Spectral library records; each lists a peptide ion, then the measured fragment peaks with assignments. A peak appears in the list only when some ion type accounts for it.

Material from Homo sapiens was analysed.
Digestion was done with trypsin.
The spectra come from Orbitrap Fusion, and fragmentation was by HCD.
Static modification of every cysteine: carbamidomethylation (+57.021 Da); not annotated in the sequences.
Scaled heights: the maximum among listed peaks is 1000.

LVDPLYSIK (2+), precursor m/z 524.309
(129.102 : 86) = y1-H2O
(136.075 : 172) = immonium Y
(147.113 : 59) = y1
(185.165 : 812) = a2
(201.123 : 51) = int. SI
(213.159 : 316) = b2
(326.170 : 44) = int. DPL
(328.186 : 144) = b3
(347.228 : 87) = y3
(360.718 : 68) = y6++
(510.292 : 61) = y4
(623.375 : 39) = y5
(720.427 : 727) = y6
(835.454 : 1000) = y7
(934.523 : 146) = y8
Probability: 99%